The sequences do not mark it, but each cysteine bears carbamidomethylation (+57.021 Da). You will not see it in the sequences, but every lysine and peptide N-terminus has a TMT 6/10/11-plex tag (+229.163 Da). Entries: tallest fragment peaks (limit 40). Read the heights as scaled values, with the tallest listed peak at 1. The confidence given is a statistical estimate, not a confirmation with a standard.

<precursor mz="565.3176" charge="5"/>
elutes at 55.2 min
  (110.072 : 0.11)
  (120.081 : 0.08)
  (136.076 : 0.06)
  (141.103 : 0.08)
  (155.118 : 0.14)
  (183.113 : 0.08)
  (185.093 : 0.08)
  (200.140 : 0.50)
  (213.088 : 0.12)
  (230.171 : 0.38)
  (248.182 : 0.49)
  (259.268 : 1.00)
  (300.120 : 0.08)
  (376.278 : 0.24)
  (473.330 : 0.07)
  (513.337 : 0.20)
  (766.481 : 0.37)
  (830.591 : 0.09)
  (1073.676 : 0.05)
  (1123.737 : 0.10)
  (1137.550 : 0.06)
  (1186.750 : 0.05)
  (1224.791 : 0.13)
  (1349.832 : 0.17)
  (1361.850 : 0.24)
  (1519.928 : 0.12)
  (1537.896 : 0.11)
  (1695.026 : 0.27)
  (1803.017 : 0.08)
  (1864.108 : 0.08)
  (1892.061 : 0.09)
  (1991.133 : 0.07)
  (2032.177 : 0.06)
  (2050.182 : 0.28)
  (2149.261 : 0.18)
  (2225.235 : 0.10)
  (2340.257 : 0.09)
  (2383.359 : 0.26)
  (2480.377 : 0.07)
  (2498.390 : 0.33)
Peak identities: {"y1": 376.278, "y2": 513.337, "y5": 766.481, "y6": 1123.737, "y7": 1224.791, "y8": 1361.850, "y12-18": 1803.017, "int(PDS)": 300.120, "immonium H": 110.072, "immonium F": 120.081, "whole tag": 230.171}
Candidate peptides:
1. NIPDSFVWSADHTKPGVHK (90%)
Formula: C121[13C]12H203N30[15N]3O34 | Share of listed intensity explained: 28% | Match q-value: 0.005 | Protein: UPF0637 protein YktB (yktB, Q45498) | Species: Bacillus subtilis | Observed mass: 2821.552 Da | Order taken from the database: N1-D11, P15-V17

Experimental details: Species of origin: Bacillus subtilis PY79. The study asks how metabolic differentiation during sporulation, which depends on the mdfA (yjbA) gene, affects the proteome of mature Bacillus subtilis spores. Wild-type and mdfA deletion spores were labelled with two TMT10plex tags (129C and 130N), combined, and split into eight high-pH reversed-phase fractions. For digestion, trypsin was used. Instrument: Orbitrap Fusion.